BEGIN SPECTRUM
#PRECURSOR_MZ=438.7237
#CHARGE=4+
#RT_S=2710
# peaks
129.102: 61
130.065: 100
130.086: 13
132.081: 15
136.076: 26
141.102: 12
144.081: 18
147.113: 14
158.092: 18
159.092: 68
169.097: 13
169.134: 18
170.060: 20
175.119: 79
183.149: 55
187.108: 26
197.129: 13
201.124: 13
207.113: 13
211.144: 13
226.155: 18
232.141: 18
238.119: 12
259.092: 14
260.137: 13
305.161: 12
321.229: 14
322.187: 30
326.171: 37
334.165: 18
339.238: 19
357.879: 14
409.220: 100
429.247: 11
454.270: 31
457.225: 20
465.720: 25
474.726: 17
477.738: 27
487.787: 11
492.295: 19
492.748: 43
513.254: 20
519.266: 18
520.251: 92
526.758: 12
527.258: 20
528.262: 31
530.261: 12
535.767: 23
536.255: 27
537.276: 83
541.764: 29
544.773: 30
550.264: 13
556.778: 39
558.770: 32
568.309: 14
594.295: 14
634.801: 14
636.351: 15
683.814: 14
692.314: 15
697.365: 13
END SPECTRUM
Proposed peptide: unknown
Measured neutral mass: 1750.866 Da

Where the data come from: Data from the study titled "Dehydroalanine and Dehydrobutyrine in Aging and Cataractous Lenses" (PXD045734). The sample material stems from Homo sapiens. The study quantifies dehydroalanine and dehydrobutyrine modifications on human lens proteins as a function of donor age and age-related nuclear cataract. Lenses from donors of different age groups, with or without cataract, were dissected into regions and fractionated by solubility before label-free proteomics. Digestion of the proteins employed trypsin. Fragment spectra were generated by HCD and measured on Q Exactive.